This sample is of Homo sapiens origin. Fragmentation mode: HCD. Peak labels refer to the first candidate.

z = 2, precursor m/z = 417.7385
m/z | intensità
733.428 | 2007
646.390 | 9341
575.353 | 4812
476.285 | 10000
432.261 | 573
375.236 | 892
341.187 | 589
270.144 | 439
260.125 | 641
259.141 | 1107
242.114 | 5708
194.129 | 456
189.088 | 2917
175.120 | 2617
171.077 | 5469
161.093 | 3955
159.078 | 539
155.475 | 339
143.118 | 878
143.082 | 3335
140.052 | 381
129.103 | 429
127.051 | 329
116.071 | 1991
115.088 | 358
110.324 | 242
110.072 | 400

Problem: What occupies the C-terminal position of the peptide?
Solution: Arginine, symbol R.

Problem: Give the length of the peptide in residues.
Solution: 8 amino acid residues.

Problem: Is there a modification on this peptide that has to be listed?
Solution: The answer is no.

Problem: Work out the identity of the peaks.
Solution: y1 +R at 175.120, y3 +VT at 375.236, y4 +T at 476.285, y5 +V at 575.353, y6 +A at 646.390, y7 +S at 733.428, b2 +TS at 189.088, b3 +A at 260.125, y2-NH3 at 259.141, b2-H2O at 171.077, b3-H2O at 242.114, b4-H2O at 341.187, a2 at 161.093, internal SA at 159.078

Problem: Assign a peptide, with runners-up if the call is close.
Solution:
1) TSAVTVTR (confidence 99%)

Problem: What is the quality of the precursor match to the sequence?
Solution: Against the calculated m/z of 417.7376, the error is +2.1 ppm.